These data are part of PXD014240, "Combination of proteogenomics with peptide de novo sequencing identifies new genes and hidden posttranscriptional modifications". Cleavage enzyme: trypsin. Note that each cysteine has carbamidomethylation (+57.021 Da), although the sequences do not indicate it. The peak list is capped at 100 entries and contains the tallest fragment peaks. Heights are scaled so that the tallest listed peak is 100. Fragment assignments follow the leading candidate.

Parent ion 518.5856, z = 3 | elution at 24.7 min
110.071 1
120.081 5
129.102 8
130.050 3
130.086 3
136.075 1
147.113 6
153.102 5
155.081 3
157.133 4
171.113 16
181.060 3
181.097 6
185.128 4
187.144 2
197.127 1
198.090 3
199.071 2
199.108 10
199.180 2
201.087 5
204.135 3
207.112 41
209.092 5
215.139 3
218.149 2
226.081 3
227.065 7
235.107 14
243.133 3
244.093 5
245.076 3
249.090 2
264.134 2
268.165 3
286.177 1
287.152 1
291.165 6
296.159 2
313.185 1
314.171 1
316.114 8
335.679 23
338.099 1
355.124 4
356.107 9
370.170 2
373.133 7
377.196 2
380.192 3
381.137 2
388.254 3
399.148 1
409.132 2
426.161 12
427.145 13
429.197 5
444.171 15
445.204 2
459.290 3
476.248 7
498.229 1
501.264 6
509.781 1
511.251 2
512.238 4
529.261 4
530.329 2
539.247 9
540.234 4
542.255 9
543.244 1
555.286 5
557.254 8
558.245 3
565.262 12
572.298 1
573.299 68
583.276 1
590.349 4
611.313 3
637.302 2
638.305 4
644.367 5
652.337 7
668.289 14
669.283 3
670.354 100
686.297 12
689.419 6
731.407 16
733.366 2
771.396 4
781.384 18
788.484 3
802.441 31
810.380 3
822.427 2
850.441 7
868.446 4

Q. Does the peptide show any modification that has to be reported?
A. Negative.

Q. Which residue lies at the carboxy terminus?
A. Lysine, K.

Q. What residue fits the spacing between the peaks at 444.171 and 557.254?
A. The observed gap, 113.083, agrees with the residue mass of leucine or isoleucine (L/I), 113.084.

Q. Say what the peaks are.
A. y1 147.113 | y2 204.135 | y3 291.165 | y5 476.248 | y6 573.299 | y6²⁺ 287.152 | y7 670.354 | y7²⁺ 335.679 | y8 771.396 | y9 868.446 | b2 244.093 | b3 373.133 | b4 444.171 | b5 557.254 | b6 686.297 | y1-H2O 129.102 | y1-NH3 130.086 | y6-H2O 555.286 | y7-H2O 652.337 | y8-H2O²⁺ 377.196 | y9-H2O 850.441 | b2-H2O 226.081 | b2-NH3 227.065 | b3-H2O 355.124 | b3-NH3 356.107 | b4-H2O 426.161 | b4-NH3 427.145 | b5-H2O 539.247 | b5-NH3 540.234 | b6-H2O 668.289 | a5 529.261 | internal PG 155.081 | internal AI-CO 157.133 | internal PT-CO 171.113 | internal PT-H2O 181.097 | internal AI 185.128 | internal PT 199.108 | internal EA 201.087 | internal IE-CO 215.139 | internal IE 243.133 | internal DE 245.076 | internal PTP 296.159 | internal EAI 314.171 | internal DEA 316.114 | internal PGQS 370.170 | internal PPGQ 380.192 | internal DEAI 429.197

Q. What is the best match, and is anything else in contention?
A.
1. QDEAIEPTPPGQSGK (very strong)

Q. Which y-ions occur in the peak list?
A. y1, y2, y3, y5, y6, y7, y8 and y9.

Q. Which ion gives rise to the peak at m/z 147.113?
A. m/z 147.113 = y1; the last residue (K), charge 1+.

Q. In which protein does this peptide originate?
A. 5'-nucleotidase (SMACR_07294, A0A8S8ZNS7), residues 589 to 603.